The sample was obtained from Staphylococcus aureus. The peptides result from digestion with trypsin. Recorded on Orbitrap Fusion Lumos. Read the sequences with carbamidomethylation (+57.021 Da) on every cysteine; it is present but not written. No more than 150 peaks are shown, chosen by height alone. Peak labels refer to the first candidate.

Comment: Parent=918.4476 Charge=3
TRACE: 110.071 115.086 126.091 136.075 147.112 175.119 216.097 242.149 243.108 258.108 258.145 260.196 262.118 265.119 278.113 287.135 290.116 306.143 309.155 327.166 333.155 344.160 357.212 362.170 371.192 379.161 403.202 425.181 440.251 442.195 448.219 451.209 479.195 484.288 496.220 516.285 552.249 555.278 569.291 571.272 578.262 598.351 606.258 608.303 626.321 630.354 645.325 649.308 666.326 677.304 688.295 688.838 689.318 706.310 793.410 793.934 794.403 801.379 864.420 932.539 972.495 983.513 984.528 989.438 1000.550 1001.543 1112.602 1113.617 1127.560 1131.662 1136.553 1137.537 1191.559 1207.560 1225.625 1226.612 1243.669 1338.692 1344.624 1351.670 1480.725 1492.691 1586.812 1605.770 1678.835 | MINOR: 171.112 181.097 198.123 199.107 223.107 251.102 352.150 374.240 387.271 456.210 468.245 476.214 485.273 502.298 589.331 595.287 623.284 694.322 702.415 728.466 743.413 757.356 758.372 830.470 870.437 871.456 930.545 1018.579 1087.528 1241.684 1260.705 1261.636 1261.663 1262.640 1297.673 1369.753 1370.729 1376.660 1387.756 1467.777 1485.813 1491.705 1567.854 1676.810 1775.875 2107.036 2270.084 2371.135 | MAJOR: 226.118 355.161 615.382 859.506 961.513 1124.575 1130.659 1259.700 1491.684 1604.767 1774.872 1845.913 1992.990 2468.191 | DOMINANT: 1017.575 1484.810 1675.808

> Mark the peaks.
- y1, 175.12
- y3, 387.27
- y4, 502.30
- y5, 589.33
- y6, 702.42
- y7, 830.47
- y8, 961.51
- y9, 1124.58
- y10, 1261.64
- y11, 1376.66
- y11^2, 688.84
- y12, 1491.68
- y13, 1604.77
- y14, 1675.81
- y15, 1774.87
- y16, 1845.91
- y17, 1992.99
- y18, 2107.04
- y19, 2270.08
- y20, 2371.14
- y21, 2468.19
- b12, 1262.64
- y4-H2O, 484.29
- y4-NH3, 485.27
- a3, 258.15
- int. AVA, 242.15
- int. NFA, 333.16
- int. PTY-H2O, 344.16
- int. PTY, 362.17
- int. TYN, 379.16
- int. YNF, 425.18
- int. PTYN, 476.21
- int. YNFA, 496.22
- int. PTYNF, 623.28
- int. PTYNFA, 694.32
- immonium H, 110.07
- immonium Y, 136.08
- y12 13C, 1492.69
- y13 13C, 1605.77
- y14 13C, 1676.81
- y15 13C, 1775.88

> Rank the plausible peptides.
DGIPTYNFAVAIDDHYMQISDVIR
Estimated probability: 99%
Alternatives: none found
Likely also present: SYTPQEISAMILQNLK (2+, m/z 918.48): y1 147.11, b2 251.10, y2 260.20, b3 352.15, y3 374.24, y5 615.38, y6 728.47, y7 859.51, y8 930.55, y9 1017.58, y10 1130.66, y11 1259.70, y12 1387.76, y13 1484.81